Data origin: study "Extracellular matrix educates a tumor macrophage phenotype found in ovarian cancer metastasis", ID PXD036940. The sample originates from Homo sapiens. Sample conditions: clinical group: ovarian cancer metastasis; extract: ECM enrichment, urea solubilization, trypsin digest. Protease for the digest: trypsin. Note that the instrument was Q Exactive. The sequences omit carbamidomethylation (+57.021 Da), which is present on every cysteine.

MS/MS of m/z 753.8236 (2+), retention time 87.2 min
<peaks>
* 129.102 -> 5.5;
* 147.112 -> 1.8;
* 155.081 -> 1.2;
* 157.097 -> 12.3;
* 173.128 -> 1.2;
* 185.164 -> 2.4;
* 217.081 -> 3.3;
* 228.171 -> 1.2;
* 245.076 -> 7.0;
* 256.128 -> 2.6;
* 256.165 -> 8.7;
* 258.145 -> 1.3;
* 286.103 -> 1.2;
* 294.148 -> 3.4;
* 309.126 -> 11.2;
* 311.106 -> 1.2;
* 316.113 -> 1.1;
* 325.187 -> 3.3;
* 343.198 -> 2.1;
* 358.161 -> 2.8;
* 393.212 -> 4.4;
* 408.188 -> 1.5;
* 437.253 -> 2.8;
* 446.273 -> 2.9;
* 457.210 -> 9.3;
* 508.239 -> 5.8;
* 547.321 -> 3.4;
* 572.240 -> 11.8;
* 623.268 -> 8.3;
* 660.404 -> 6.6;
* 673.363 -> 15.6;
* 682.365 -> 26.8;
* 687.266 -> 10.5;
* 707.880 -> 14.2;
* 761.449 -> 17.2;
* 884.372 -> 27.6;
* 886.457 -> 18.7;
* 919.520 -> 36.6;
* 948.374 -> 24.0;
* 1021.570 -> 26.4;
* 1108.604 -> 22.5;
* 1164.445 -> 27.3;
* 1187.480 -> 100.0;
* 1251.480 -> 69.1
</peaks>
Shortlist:
#1 [Carbamyl]-LVSSENFDDYM[Oxidation]K [0.90]
Mass error: -1.2 ppm
Explained intensity: 59%
Bond coverage: 9 of 11
Observed mass: 1505.633 Da
Stretches of unproven order: S4-E5, N6-F7
Assigned peaks: 147.112 y1, 294.148 y2, 457.210 y3, 572.240 y4, 687.266 y5, 948.374 y7, 1164.445 y9, 1251.480 y10, 157.097 b1, 256.165 b2, 343.198 b3, 393.212 y3-CH4SO, 508.239 y4-CH4SO, 623.268 y5-CH4SO, 884.372 y7-CH4SO, 1187.480 y10-CH4SO, 325.187 b3-H2O, 129.102 a1, 228.171 a2